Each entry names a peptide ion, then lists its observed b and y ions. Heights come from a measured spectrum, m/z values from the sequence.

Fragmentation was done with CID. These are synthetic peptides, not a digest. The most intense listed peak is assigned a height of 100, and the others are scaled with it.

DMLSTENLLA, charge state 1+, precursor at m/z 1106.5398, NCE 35
660.3563	2	y6
677.2811	2	b6
747.3883	3	y7
791.3240	4	b7
860.4724	3	y8
904.4081	78	b8
991.5129	1	y9
1017.4921	100	b9

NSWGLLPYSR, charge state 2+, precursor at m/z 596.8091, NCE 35
202.0822	4	b2
262.1510	2	y2
388.1616	30	b3
425.2143	1	y3
445.1830	5	b4
496.2716	33	y8++
522.2671	100	y4
539.7877	17	y9++
558.2671	28	b5
635.3511	64	y5
671.3511	43	b6
748.4352	11	y6
805.4567	70	y7
931.4672	2	b8
991.5359	22	y8
1018.4993	2	b9

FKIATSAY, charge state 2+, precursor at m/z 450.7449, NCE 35
182.0812	61	y1
253.1183	16	y2
276.1707	34	b2
340.1503	13	y3
360.2080	7	b7++
389.2547	7	b3
441.1980	59	y4
460.2918	36	b4
512.2351	7	y5
561.3395	21	b5
625.3192	40	y6
648.3715	13	b6
719.4086	100	b7
753.4141	4	y7

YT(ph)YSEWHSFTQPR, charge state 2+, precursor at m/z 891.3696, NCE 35
272.1717	12	y2
400.2303	10	y3
436.7223	2	y7++
501.2780	16	y4
508.1479	3	b3
524.1840	1	b7++
529.7620	17	y8++
567.7001	3	b8++
594.2833	2	y9++
595.1800	12	b4
637.7993	8	y10++
641.2343	1	b9++
648.3464	23	y5
691.7581	2	b10++
719.3309	100	y11++
724.2225	3	b5
735.3784	42	y6
804.3138	2	b12++
809.8380	8	y12++
872.4373	46	y7
910.3019	2	b6
1047.3608	8	b7
1058.5166	34	y8
1134.3928	4	b8
1187.5592	10	y9
1274.5913	18	y10
1281.4612	2	b9
1382.5089	2	b10
1510.5675	8	b11

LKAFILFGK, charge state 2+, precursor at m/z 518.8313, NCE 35
204.1343	2	y2
242.1863	16	b2
313.2234	4	b3
351.2027	5	y3
460.2918	3	b4
462.2893	24	y8++
464.2867	7	y4
573.3759	4	b5
577.3708	8	y5
686.4600	4	b6
724.4392	19	y6
795.4763	100	y7
833.5284	3	b7
890.5499	1	b8
923.5713	2	y8

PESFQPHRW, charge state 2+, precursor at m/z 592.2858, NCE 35
205.0972	11	y1
227.1026	31	b2
298.1586	1	y4++
314.1347	27	b3
361.1983	51	y2
362.1879	11	y5++
461.2031	14	b4
479.2381	47	y7++
490.2408	100	b8++
498.2572	13	y3
543.7594	13	y8++
595.3099	4	y4
686.3144	4	b6
723.3685	33	y5
823.3734	26	b7
870.4370	17	y6
957.4689	54	y7
979.4744	17	b8
1086.5116	6	y8

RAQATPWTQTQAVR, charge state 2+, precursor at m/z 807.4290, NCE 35
356.2041	9	b3
427.2412	9	b4
456.7379	9	b8++
473.2831	9	y4
495.2618	4	y8++
528.2889	57	b5
571.2911	9	b10++
574.3307	9	y5
670.8389	30	b12++
702.3893	13	y6
720.3731	9	b13++
811.4210	17	b7
912.4686	26	b8
989.5163	9	y8
1040.5272	26	b9
1086.5691	100	y9
1141.5748	13	b10
1187.6167	22	y10
1258.6538	17	y11
1269.6334	17	b11
1340.6705	17	b12
1386.7124	17	y12
1439.7390	48	b13
1457.7495	35	y13